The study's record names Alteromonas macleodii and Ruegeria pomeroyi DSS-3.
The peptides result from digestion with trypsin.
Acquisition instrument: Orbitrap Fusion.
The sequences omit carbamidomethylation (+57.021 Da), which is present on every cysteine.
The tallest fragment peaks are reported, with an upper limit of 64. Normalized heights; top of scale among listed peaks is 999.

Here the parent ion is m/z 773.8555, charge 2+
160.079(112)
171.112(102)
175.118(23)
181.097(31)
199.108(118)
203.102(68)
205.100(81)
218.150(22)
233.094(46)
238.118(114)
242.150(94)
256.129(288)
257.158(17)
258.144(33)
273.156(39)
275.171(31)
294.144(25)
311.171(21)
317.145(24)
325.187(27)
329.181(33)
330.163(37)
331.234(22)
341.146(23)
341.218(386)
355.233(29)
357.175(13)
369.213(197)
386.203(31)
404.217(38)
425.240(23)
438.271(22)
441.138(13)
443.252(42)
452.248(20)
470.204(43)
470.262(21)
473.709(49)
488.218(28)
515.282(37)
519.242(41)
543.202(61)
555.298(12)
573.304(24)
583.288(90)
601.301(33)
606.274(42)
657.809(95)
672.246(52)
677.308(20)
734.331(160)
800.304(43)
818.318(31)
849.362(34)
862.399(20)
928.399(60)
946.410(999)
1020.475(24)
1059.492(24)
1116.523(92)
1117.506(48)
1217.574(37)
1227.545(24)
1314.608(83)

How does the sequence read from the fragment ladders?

A neutral mass of 1545.696 Da follows from the precursor at m/z 773.8555 with charge 2+.

y series from the C-terminal end, starting value H2O + H+ (19.018):
y2 275.171: +256.153 = a mass that would fit K + Q
y3 404.217: +129.046 = E
y4 519.242: +115.025 = D
y5 606.274: +87.032 = S
y6 677.308: +71.034 = A
y7 734.331: +57.023 = G
y8 849.362: +115.031 = D
y9 946.410: +97.048 = P
y10 1059.492: +113.082 = L/I
y11 1116.523: +57.031 = G
y12 1217.574: +101.051 = T
y13 1314.608: +97.034 = P
Beyond the last y ion, up to the whole peptide (MH+): 232.10 = a mass that would fit M + T

b ions: N-terminus first, starting mass one proton (1.007):
b2 233.094: +232.087 = a mass that would fit M + T
b ion 488.218: +255.124 = a stretch that the mass alone does not identify
b ion 601.301: +113.083 = L/I

Together the steps give (232.087 Da)PTGLPDGASDE(256.153 Da), with each open stretch written as its mass. L stands for leucine or isoleucine, which have the same mass.

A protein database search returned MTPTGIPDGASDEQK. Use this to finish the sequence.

- MT: calculated 232.088, observed 232.087
- QK: calculated 256.154, observed 256.153
Total: 1545.698 Da calculated, 1545.696 Da from the precursor.

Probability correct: 0.99
Peak identities: 171.112 = int. GI, 181.097 = int. TP-H2O, 199.108 = int. TP, 205.100 = a2, 233.094 = b2, 238.118 = int. PTG-H2O, 256.129 = int. PTG, 257.158 = y2-H2O, 258.144 = y2-NH3, 275.171 = y2, 341.146 = int. PDGA, 357.175 = int. TPTG, 369.213 = int. PTGI, 386.203 = y3-H2O, 404.217 = y3, 470.204 = b5-H2O, 473.709 = y9(2+), 488.218 = b5, 519.242 = y4, 543.202 = int. PDGASD, 573.304 = a6, 583.288 = b6-H2O, 601.301 = b6, 606.274 = y5, 657.809 = y13(2+), 677.308 = y6, 734.331 = y7, 849.362 = y8, 928.399 = y9-H2O, 946.410 = y9, 1059.492 = y10, 1116.523 = y11, 1217.574 = y12, 1314.608 = y13